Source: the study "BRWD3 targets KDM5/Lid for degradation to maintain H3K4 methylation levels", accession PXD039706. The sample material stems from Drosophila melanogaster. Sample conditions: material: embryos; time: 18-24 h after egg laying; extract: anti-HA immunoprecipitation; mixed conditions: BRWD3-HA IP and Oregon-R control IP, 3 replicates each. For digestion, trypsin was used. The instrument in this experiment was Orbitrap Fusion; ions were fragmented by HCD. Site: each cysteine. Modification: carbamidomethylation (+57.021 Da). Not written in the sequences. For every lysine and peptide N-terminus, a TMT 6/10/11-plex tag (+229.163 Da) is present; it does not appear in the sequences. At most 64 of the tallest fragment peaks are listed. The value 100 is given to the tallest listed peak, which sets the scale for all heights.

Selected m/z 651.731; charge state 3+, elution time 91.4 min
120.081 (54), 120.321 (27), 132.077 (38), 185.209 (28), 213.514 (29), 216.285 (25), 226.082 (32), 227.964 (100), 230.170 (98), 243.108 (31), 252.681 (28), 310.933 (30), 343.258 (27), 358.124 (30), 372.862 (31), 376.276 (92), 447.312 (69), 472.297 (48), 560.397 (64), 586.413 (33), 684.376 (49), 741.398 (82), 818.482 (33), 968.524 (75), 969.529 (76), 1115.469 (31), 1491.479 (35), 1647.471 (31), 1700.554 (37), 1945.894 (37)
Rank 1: IEPDGLNVVNLLAK (confident, 99%)
Molecular formula: C83[13C]8H155N19[15N]2O25
Explained intensity: 49%
Backbone bonds with an ion: 8 of 13
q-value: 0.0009
Protein match: Protein tudor (tud, P25823)
Residues: 743-756
Neutral mass: 1952.171 Da
Order not fixed by the main ion series: P3-D4, L6-N7, V8-L11
Peak labels: cleaved tag = 230.170, b1 = 343.258, y1 = 376.276, y2 = 447.312, b2 = 472.297, y3 = 560.397, b4 = 684.376, b5 = 741.398, b7 = 968.524, b7 13C = 969.529